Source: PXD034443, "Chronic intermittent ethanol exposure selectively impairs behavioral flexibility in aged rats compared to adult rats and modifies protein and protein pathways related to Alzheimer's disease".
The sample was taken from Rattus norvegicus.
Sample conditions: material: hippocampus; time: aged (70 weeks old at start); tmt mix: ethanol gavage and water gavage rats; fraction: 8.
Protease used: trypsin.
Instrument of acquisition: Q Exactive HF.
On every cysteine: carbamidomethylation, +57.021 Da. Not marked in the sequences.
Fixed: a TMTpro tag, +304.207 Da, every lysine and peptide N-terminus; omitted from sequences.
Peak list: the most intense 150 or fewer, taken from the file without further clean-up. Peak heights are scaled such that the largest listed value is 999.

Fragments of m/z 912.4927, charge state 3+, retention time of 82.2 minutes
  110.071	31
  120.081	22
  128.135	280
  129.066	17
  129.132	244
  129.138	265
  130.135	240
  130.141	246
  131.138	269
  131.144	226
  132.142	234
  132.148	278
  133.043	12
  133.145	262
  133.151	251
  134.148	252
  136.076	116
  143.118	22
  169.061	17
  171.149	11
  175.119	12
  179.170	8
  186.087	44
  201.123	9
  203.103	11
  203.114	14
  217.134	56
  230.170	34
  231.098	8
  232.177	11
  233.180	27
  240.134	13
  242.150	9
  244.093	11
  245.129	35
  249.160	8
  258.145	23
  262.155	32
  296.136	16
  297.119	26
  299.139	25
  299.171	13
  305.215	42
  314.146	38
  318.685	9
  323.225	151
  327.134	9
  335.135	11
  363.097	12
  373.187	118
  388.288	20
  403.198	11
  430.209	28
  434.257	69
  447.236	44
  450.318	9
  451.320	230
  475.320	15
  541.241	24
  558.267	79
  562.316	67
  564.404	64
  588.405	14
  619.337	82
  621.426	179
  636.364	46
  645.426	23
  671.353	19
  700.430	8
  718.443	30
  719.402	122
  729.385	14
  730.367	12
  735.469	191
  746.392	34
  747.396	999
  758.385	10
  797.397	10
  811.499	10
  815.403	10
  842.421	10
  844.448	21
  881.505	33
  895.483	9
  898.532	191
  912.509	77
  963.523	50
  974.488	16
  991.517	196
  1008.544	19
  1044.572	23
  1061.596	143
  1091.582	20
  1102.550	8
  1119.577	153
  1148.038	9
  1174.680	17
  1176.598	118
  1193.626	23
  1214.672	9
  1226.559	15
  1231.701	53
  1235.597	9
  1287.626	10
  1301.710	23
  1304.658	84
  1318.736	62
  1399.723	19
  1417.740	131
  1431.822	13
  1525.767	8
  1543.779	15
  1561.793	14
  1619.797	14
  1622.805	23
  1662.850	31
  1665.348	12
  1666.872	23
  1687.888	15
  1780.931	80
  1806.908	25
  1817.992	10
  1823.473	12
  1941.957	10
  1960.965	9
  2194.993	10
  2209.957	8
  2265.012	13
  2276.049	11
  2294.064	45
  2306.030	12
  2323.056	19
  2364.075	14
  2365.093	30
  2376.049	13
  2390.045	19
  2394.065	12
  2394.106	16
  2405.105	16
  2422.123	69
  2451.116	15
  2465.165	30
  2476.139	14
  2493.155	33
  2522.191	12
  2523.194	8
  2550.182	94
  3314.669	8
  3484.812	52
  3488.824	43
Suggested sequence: EQGQPFQGQLSGLYYNGLK - near certain, 99%
Backbone bonds with an ion: 18 of 18
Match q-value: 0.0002
Source protein: Neurexin-1 (Nrxn1, Q63372)
Species: Rattus norvegicus
Neutral mass: 2734.456 Da
Peak assignments: 451.320 [y1], 564.404 [y2], 621.426 [y3], 735.469 [y4], 898.532 [y5], 1061.596 [y6], 1174.680 [y7], 1231.701 [y8], 1318.736 [y9], 1431.822 [y10], 434.257 [b1], 562.316 [b2], 619.337 [b3], 747.396 [b4], 844.448 [b5], 991.517 [b6], 1119.577 [b7], 1176.598 [b8], 1304.658 [b9], 1417.740 [b10], 1561.793 [b12], 718.443 [y4-NH3], 881.505 [y5-NH3], 1044.572 [y6-NH3], 1214.672 [y8-NH3], 1301.710 [y9-NH3], 729.385 [b4-H2O], 730.367 [b4-NH3], 974.488 [b6-NH3], 1102.550 [b7-NH3], 1287.626 [b9-NH3], 1399.723 [b10-H2O], 1543.779 [b12-H2O], 719.402 [a4], 963.523 [a6], 1091.582 [a7], 186.087 [internal QG], 201.123 [internal LS], 217.134 [internal PF-CO], 240.134 [internal LSG-H2O], 242.150 [internal QL], 245.129 [internal PF], 258.145 [internal LSG], 299.139 [internal YY-CO], 299.171 [internal GQL], 314.146 [internal QGQ], 327.134 [internal YY], 335.135 [internal YNG], 373.187 [internal QPF], 430.209 [internal GQPF], 558.267 [internal PFQGQ], 671.353 [internal PFQGQL], 120.081 [F immonium], 136.076 [Y immonium], 305.215 [cleaved tag], 128.135 [tag reporter], 129.132 [tag reporter], 129.138 [tag reporter], 130.135 [tag reporter], 130.141 [tag reporter], 131.138 [tag reporter], 131.144 [tag reporter], 132.142 [tag reporter], 132.148 [tag reporter], 133.145 [tag reporter], 133.151 [tag reporter], 134.148 [tag reporter]